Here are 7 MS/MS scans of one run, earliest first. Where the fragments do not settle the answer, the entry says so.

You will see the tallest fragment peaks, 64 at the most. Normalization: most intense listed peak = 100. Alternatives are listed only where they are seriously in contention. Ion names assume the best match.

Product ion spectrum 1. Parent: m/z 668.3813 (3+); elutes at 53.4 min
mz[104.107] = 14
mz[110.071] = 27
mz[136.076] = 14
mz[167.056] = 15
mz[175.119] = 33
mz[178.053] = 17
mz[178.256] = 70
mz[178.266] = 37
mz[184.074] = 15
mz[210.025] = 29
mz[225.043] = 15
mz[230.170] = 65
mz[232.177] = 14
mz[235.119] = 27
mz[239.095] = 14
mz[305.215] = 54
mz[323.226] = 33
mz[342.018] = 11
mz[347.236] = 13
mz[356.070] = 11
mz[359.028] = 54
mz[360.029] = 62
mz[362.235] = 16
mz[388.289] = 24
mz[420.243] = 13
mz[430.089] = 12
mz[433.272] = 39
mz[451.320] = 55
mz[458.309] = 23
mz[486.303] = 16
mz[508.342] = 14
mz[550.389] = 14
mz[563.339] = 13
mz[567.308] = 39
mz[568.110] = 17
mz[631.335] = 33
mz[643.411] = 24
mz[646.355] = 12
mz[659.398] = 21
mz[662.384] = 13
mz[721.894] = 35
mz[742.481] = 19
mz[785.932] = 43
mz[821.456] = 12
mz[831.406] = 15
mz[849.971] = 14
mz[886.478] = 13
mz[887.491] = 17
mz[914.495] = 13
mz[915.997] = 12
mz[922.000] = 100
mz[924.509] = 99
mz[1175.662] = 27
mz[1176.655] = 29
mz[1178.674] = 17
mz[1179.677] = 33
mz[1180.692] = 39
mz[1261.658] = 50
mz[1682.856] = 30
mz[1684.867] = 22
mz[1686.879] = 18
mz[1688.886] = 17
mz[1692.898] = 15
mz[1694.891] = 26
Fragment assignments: 451.320: y1 +K[TMTpro] | 1261.658: y9 | 631.335: y9++ | 785.932: y12++ +PIV | 821.456: y13++ +A | 362.235: b1 +[TMTpro]-G | 433.272: b2 +A | 643.411: b4 +PI | 742.481: b5 +V | 662.384: parent-H2O+++ | 305.215: intact tag
Interpretation: [TMTpro]-GAPIVPTESSISSK[TMTpro] + a sodium ion in place of a proton (+21.982 Da) (site open)
P(correct): 0.40
Next best: none

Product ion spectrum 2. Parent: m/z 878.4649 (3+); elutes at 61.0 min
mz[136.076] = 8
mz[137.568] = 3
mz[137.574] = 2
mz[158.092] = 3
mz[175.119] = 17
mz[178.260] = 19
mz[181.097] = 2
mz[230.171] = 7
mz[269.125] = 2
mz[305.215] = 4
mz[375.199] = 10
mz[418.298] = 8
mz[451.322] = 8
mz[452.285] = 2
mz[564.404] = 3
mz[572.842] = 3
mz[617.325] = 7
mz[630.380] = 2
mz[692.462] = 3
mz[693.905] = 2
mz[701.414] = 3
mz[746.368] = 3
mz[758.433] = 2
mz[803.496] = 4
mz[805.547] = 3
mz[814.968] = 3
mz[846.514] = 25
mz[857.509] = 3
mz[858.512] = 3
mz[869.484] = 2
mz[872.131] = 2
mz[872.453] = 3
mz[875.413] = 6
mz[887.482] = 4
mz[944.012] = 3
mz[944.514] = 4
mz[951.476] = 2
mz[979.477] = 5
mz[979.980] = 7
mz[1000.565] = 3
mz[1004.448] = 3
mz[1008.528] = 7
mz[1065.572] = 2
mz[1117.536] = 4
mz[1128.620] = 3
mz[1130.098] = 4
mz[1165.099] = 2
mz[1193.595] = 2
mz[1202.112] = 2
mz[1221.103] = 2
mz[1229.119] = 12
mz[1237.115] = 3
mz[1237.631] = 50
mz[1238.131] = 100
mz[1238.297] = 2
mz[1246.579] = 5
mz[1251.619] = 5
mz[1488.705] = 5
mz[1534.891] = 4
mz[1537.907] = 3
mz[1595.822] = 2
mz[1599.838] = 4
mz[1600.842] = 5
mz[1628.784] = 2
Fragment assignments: 175.119: y1 +R | 375.199: y3 +EA | 617.325: y5 +LE | 746.368: y6 +E | 1193.595: y9 +YQR | 418.298: b1 +[TMTpro]-L | 944.514: b10++ | 1065.572: b12++ +EL | 1130.098: b13++ +E | 158.092: y1-NH3 | 136.076: immonium Y | 305.215: intact tag
Interpretation: [TMTpro]-LQAQ[Deamidated]M[Oxidation]K[TMTpro]DYQRELEEAR
P(correct): 0.45
Next best: [TMTpro]-LQ[Deamidated]AQM[Oxidation]K[TMTpro]DYQRELEEAR, 0.35; [TMTpro]-LQAQM[Oxidation]K[TMTpro]DYQ[Deamidated]RELEEAR, 0.05
From protein: Myosin-10 (Myh10, Q61879)
Residues: 1650-1665

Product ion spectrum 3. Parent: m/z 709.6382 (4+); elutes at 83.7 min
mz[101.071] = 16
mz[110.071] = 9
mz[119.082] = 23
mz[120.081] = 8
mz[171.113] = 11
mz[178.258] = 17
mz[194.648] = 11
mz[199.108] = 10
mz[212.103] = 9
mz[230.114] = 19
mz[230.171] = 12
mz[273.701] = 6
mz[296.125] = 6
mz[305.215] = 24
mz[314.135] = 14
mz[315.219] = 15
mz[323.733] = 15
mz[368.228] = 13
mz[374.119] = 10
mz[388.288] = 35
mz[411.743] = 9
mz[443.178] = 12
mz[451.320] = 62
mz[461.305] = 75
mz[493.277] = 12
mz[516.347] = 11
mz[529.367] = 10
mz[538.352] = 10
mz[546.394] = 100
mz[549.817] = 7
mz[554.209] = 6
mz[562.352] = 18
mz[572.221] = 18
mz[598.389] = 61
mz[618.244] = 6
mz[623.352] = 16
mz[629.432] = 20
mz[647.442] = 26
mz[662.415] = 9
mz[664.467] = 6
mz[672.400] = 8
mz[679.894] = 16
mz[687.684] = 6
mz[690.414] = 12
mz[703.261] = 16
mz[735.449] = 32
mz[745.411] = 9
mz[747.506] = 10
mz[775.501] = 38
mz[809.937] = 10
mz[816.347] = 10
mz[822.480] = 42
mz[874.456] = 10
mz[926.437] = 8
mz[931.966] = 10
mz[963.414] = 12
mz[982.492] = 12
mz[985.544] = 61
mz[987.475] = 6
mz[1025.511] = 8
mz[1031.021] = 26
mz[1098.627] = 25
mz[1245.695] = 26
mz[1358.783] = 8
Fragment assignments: 451.320: y1 +K[TMTpro] | 598.389: y2 +F | 735.449: y3 +H | 368.228: y3++ | 822.480: y4 +S | 411.743: y4++ | 985.544: y5 +Y | 493.277: y5++ | 1098.627: y6 +I | 549.817: y6++ | 1245.695: y7 +F | 623.352: y7++ | 1358.783: y8 +L | 679.894: y8++ | 745.411: y9++ +M | 809.937: y10++ +E | 874.456: y11++ +E | 931.966: y12++ +D | 982.492: y13++ +T | 1031.021: y14++ +P | 687.684: y14+++ | 546.394: b2 +LK[TMTpro] | 273.701: b2++ | 647.442: b3 +T | 775.501: b4 +Q | 529.367: b2-NH3 | 629.432: b3-H2O | 315.219: b3-H2O++ | 747.506: a4 | 171.113: int. PT-CO | 199.108: int. PT | 212.103: int. TQ-H2O | 230.114: int. TQ | 296.125: int. PTD-H2O | 314.135: int. PTD | 374.119: int. DEE | 443.178: int. PTDE | 572.221: int. PTDEE | 662.415: int. K[TMTpro]TQ | 703.261: int. PTDEEM | 101.071: immonium Q | 110.071: immonium H | 120.081: immonium F | 305.215: intact tag
Interpretation: LK[TMTpro]TQPTDEEMLFIYSHFK[TMTpro]
P(correct): 0.99
Next best: none
Formula: C119[13C]14H205N25[15N]4O36S
Bonds covered: 16 of 17
From protein: Acyl-CoA-binding protein (Dbi, P31786)
Residues: 16-33
Order not shown by the fragments: L1-K2

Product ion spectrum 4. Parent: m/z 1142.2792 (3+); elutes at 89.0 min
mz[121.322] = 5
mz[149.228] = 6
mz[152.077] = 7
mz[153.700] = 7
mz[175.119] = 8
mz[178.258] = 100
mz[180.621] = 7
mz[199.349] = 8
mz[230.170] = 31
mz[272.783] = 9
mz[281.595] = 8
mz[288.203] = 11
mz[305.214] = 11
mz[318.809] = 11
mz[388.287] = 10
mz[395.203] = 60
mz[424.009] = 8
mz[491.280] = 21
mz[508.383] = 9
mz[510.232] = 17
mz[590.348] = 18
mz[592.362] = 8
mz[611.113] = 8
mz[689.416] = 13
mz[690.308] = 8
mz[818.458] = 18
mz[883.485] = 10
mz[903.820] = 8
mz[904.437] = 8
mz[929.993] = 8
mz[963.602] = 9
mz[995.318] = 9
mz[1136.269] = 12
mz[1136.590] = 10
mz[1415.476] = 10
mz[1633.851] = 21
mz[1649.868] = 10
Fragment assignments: 175.119: y1 +R | 395.203: y3 +YG | 510.232: y4 +D | 491.280: b2 +[TMTpro]-AD | 590.348: b3 +V | 689.416: b4 +V | 818.458: b5 +E | 1136.269: parent-NH3+++ | 305.214: intact tag
Interpretation: [TMTpro]-ADVVESWIGEK[TMTpro]ENSLK[TMTpro]TDDYGR as its M+1 isotope
P(correct): 0.85
Next best: [TMTpro]-ADVVESWIGEK[TMTpro]EN[Deamidated]SLK[TMTpro]TDDYGR, 0.05
Formula: C132[13C]21H242N32[15N]6O49
Bonds covered: 7 of 21
From protein: Spectrin alpha chain, non-erythrocytic 1 (Sptan1, P16546)
Residues: 1985-2006
Order not shown by the fragments: A1-D2, S6-D18, Y20-G21

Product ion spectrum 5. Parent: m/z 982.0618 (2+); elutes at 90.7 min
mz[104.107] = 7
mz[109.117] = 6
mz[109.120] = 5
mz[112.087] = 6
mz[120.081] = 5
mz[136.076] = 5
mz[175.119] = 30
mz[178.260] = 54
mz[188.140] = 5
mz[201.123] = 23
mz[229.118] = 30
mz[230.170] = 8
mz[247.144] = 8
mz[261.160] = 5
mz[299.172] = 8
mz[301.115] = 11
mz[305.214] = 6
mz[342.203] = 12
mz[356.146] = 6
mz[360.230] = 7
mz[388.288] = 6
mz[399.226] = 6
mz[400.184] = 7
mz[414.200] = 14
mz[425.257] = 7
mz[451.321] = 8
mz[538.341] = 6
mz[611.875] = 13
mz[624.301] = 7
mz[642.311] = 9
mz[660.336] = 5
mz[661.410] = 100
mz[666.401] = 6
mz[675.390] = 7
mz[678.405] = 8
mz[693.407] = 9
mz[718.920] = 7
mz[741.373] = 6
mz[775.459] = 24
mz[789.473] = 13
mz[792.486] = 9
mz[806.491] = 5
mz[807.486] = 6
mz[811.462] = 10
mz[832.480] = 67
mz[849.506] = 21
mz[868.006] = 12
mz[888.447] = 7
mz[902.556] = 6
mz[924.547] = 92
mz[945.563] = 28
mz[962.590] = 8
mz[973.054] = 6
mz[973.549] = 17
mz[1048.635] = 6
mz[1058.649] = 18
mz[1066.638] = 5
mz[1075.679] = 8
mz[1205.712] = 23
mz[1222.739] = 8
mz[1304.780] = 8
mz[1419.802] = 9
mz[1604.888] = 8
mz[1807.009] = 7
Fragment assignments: 175.119: y1 +R | 792.486: y7 | 849.506: y8 +G | 962.590: y9 +I | 1075.679: y10 +L | 538.341: y10++ | 1222.739: y11 +F | 611.875: y11++ | 661.410: y12++ +V | 718.920: y13++ +D | 811.462: y15++ +GQ | 868.006: y16++ +L | 924.547: y17++ +L | 229.118: b2 +DL | 342.203: b3 +L | 399.226: b4 +G | 642.311: b6 +QD | 741.373: b7 +V | 888.447: b8 +F | 678.405: y6-NH3 | 775.459: y7-NH3 | 832.480: y8-NH3 | 945.563: y9-NH3 | 1058.649: y10-NH3 | 1205.712: y11-NH3 | 1304.780: y12-NH3 | 1419.802: y13-NH3 | 1604.888: y15-NH3 | 624.301: b6-H2O | 201.123: a2 | 973.054: parent-H2O++ | 973.549: parent-NH3++ | 247.144: int. VF | 261.160: int. FL | 299.172: int. LGQ | 301.115: int. GQD | 360.230: int. VFL | 400.184: int. GQDV | 414.200: int. LGQD | 112.087: immonium R-NH3 | 120.081: immonium F
Interpretation: DLLGQDVFLIGPPGPLRR
P(correct): 0.99
Next best: none
Formula: C90H147N25O24
Bonds covered: 12 of 17
From protein: von Willebrand factor A domain-containing protein 8 (Vwa8, Q8CC88)
Residues: 99-116
Order not shown by the fragments: P12-R17

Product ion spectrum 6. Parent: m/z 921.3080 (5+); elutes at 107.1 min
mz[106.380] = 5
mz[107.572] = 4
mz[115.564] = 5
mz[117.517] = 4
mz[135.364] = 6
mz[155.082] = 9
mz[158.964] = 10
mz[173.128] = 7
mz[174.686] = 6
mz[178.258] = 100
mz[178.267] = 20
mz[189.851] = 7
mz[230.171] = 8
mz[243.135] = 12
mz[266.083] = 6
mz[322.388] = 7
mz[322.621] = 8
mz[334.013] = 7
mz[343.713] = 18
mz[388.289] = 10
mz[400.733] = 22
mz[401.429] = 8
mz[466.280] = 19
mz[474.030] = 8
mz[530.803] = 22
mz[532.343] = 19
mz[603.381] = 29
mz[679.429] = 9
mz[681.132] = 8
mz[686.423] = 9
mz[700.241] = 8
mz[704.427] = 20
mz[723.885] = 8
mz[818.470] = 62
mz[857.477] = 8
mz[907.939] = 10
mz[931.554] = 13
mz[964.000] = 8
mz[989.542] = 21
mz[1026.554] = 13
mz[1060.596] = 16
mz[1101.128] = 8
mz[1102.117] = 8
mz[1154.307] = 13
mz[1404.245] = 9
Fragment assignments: 679.429: y3 +K[TMTpro]DI | 1101.128: y13++ | 532.343: b2 +[TMTpro]-LN | 603.381: b3 +A | 704.427: b4 +T | 818.470: b5 +N | 931.554: b6 +I | 1060.596: b7 +E | 686.423: b4-H2O
Interpretation: [TMTpro]-LNATNIELATVQP[Oxidation]GQNFHMFTK[TMTpro]EELEEVIK[TMTpro]DI as its M+2 isotope
P(correct): 0.55
Next best: [TMTpro]-LNATNIELATVQPGQNFHM[Oxidation]FTK[TMTpro]EELEEVIK[TMTpro]DI as its M+2 isotope, 0.25
From protein: Proteasome subunit alpha type-5 (Psma5, Q9Z2U1)
Residues: 210-241

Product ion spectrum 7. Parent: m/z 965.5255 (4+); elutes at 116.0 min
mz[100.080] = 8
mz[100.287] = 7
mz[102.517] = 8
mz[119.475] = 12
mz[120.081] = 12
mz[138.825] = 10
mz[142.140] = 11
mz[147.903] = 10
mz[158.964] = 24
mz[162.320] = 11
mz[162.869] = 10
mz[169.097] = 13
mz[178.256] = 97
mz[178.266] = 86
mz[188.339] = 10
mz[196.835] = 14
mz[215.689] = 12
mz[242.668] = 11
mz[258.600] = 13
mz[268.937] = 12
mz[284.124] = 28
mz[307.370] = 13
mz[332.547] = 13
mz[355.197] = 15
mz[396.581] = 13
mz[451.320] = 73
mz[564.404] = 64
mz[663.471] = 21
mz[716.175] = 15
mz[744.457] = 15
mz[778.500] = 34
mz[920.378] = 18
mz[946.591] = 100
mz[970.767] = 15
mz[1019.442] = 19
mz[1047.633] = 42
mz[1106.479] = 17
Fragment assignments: 451.320: y1 +K[TMTpro] | 564.404: y2 +I | 663.471: y3 +V | 778.500: y4 +D | 946.591: y6 +PA | 1047.633: y7 +T | 920.378: b9 | 1019.442: b10 +V | 1106.479: b11 +S | 169.097: int. PA | 284.124: int. PAD | 120.081: immonium F
Interpretation: ASFANEDGQVSP[Oxidation]GSLLLAGAIAGMPAASLVTPADVIK[TMTpro]
P(correct): 0.60
Next best: ASFANEDGQVSPGSLLLAGAIAGM[Oxidation]PAASLVTPADVIK[TMTpro], 0.25
From protein: Electrogenic aspartate/glutamate antiporter SLC25A13, mitochondrial (Slc25a13, Q9QXX4)
Residues: 510-546

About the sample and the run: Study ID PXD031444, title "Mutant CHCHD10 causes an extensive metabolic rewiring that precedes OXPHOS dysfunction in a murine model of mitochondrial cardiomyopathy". The sample was obtained from Mus musculus. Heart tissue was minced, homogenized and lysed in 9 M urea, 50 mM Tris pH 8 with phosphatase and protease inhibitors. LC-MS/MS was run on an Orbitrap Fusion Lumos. The protein sample was treated with trypsin for digestion. Note that the data were acquired on Orbitrap Fusion Lumos with HCD fragmentation.